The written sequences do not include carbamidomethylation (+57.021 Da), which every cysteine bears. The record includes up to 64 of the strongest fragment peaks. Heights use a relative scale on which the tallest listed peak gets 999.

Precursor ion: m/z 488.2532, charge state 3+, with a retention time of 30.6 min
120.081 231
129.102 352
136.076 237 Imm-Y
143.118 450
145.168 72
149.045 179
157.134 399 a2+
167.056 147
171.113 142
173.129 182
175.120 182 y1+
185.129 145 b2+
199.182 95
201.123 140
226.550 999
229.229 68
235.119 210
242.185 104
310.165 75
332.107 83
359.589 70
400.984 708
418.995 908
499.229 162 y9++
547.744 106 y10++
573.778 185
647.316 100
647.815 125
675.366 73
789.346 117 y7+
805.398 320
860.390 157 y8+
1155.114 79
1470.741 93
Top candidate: AIIAPHAGYSYSGR [90%]
Modifications: none; Chemical formula: C66H99N19O19; Calculated mass: 1461.7365 Da; Share of listed intensity explained: 20%; Residues the ladder does not order: A1-I2, I3-A4, G8-G13

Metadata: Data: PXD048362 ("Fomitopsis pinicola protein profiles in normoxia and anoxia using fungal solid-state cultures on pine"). Sample species: Fomitopsis pinicola. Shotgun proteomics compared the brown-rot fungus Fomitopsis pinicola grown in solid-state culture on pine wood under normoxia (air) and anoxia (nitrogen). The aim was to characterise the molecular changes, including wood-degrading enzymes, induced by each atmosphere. Digestion of the proteins employed trypsin. Instrument of acquisition: Orbitrap Exploris 480.